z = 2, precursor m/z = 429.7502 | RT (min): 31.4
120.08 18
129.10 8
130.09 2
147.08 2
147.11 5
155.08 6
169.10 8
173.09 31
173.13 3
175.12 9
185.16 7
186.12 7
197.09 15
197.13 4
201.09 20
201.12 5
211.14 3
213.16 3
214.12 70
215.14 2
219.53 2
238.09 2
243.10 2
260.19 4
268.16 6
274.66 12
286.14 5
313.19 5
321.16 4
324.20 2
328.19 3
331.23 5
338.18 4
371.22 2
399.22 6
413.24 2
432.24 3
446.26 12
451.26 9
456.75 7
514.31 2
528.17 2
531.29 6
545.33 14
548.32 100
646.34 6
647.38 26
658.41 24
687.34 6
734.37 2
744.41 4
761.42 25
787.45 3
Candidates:
1. AEIVDALK (99%)
Chemical formula: C38H67N9O13
Error: +0.0 ppm
Share of listed intensity explained: 27%
Backbone bonds with an ion: 7 of 7
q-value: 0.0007
Organism: Caenorhabditis elegans
Order not shown by the fragments: none
What each peak is:
y1-H2O: 129.10
y1-NH3: 130.09
y1: 147.11
a2: 173.09
b2: 201.09
y2: 260.19
int. VDA: 286.14
int. IVD: 328.19
y3: 331.23
int. IVDA: 399.22
b4: 413.24
y4: 446.26
y5: 545.33
y6: 658.41
y7: 787.45

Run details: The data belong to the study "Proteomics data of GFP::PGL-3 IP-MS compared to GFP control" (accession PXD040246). The origin of the sample is Caenorhabditis elegans. Recorded for this sample: material: embryos; treatment: heat stress (26 °C); extract: GFP-Trap immunoprecipitation. The sample was digested using trypsin. Instrument: Orbitrap Exploris 480 (fragmentation by HCD).